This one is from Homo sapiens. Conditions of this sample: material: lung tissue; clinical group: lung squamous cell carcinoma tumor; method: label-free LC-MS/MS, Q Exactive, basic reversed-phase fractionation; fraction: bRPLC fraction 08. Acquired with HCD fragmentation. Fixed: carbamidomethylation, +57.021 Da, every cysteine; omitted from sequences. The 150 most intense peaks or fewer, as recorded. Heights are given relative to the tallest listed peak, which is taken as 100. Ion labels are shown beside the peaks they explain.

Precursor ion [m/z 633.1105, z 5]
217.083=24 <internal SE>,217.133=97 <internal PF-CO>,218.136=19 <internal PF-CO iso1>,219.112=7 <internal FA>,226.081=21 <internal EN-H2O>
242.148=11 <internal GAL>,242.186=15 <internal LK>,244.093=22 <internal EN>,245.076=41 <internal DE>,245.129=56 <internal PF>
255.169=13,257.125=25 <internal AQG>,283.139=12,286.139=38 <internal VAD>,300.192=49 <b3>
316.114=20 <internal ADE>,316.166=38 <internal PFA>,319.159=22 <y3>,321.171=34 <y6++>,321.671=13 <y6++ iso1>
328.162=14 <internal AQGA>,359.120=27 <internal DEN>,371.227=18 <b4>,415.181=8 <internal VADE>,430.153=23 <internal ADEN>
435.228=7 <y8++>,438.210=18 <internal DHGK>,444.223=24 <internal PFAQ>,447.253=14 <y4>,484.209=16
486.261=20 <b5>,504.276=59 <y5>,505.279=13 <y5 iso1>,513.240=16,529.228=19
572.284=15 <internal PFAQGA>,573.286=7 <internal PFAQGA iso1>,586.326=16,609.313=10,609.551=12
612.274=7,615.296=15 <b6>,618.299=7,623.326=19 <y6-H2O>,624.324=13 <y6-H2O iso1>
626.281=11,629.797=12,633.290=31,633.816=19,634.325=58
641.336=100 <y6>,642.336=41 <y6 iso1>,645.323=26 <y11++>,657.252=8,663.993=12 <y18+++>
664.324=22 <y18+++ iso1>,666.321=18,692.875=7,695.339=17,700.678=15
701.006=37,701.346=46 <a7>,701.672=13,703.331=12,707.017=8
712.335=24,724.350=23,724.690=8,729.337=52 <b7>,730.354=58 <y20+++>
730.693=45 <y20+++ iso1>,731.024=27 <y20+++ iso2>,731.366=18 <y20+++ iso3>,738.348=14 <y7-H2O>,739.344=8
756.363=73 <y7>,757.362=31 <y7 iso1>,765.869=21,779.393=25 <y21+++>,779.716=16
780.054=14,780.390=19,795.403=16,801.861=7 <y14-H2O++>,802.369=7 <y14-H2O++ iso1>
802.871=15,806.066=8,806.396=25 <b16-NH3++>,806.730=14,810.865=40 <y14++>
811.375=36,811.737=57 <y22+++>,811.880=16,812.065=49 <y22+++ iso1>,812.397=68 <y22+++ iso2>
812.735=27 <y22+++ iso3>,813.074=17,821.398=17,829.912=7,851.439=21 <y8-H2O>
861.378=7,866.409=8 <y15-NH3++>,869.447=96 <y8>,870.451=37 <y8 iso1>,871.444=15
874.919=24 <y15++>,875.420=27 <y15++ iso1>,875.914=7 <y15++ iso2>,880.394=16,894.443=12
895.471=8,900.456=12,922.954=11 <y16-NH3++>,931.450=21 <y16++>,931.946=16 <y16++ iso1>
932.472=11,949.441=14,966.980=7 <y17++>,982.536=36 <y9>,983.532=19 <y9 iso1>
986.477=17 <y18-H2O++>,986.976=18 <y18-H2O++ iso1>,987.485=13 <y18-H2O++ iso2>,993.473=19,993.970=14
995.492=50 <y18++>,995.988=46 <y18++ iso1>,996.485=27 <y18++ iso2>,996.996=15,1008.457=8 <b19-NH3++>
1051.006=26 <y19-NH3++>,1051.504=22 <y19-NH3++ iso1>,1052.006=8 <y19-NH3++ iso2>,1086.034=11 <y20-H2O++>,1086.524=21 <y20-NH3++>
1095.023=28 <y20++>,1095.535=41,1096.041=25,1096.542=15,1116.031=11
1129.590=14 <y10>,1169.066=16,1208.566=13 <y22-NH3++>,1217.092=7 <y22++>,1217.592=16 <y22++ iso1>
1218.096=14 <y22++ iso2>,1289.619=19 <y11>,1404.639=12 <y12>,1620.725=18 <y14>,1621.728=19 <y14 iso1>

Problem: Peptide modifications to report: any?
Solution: No modification to report.

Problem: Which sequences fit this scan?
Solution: SLVADENPFAQGALKSEDCFILDHGKDGK
Estimated probability: 99%
Not ruled out: none

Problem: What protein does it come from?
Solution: Gelsolin (GSN, P06396), residues 313 to 341.

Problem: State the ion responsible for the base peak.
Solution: The ion at m/z 641.336 is y6, corresponding to the last 6 residues (HGKDGK), charge 1+.